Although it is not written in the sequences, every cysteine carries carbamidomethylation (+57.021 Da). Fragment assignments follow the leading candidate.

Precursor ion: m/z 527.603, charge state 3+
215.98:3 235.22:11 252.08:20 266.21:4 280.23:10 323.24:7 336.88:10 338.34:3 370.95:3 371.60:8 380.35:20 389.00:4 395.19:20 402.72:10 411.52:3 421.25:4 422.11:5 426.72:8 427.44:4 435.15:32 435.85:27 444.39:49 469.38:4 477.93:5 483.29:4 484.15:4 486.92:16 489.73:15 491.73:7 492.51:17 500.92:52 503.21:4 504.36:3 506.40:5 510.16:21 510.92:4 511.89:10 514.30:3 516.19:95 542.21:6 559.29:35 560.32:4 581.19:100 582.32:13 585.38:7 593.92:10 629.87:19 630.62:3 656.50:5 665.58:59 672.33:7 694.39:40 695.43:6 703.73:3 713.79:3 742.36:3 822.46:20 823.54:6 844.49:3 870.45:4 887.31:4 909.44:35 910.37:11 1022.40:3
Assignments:
252.08 → b_2
280.23 → b_5^2
323.24 → b_3
336.88 → b_6^2
380.35 → b_7^2
395.19 → y_3
402.72 → y_7-H2O^2
435.15 → b_8-H2O^2
444.39 → b_8^2
489.73 → y_13^3
500.92 → b_9^2
511.89 → y_9^2
542.21 → b_5-NH3
559.29 → b_5
560.32 → b_5 isotope
581.19 → y_5
582.32 → y_5 isotope
593.92 → b_11^2
629.87 → y_11^2
665.58 → y_12^2
672.33 → b_6
694.39 → y_6
695.43 → y_6 isotope
742.36 → b_7-NH3
822.46 → y_7
823.54 → y_7 isotope
870.45 → b_8-NH3
909.44 → y_8
910.37 → y_8 isotope
Best hit: NHAVHISQIGEGYR (secure, 99%)
Mods: none
Theoretical neutral mass: 1579.7855 Da
Share of listed intensity explained: 67%
Backbone bonds with an ion: 9 of 13
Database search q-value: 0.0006
Neutral mass: 1579.787 Da

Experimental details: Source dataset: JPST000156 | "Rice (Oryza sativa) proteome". The analysed material came from Oryza sativa. Conditions of this sample: material: undifferentiated cultured cells; extract: tryptic digest; fraction: IEF fraction 4. Protein cleavage by trypsin. The data come from LTQ Orbitrap. Low-resolution MS/MS; allow 0.5 m/z on fragment masses.